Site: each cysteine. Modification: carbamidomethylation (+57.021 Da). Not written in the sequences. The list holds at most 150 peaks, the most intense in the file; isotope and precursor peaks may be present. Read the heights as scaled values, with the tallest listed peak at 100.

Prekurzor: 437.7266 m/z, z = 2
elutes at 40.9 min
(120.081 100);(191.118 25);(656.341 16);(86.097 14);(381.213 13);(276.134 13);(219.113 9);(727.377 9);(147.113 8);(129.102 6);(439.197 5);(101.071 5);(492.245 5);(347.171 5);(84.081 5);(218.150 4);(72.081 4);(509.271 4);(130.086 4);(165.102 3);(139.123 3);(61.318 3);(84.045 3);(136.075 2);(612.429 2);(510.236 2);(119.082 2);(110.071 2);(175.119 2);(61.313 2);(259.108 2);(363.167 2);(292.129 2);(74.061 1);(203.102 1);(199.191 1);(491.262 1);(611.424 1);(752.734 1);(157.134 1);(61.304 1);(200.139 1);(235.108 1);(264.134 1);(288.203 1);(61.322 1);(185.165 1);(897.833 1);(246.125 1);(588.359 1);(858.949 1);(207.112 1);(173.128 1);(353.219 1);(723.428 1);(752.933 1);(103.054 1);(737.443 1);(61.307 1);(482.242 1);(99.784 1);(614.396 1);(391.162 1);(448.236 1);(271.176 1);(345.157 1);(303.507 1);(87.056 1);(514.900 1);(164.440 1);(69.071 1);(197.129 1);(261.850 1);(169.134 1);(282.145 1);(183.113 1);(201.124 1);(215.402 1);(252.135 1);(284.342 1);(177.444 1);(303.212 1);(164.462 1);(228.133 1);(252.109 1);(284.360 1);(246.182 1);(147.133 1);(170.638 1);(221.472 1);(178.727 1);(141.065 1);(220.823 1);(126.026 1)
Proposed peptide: FAFQYAK, probability 99%
PTMs: none
Molecular formula: C44H59N9O10
Calculated mass: 873.4385 Da
Share of listed intensity explained: 79%
Bond coverage: 6 of 6
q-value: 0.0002
Neutral mass: 873.439 Da
Fragment matches:
147.113,y1
218.150,y2
381.213,y3
509.271,y4
656.341,y5
727.377,y6
219.113,b2
129.102,y1-H2O
130.086,y1-NH3
200.139,y2-H2O
201.124,y2-NH3
491.262,y4-H2O
492.245,y4-NH3
191.118,a2
207.112,internal YA-CO
235.108,internal YA
264.134,internal QY-CO
276.134,internal FQ
292.129,internal QY
347.171,internal AFQ
363.167,internal QYA
439.197,internal FQY
510.236,internal AFQY
84.045,imm Q-NH3
84.081,imm K-NH3
101.071,imm Q
120.081,imm F
136.075,imm Y

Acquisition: organism=Schistosoma mansoni. Sample details: material: esophageal fragment; time: adult, 45 days after mouse infection. enzyme=trypsin.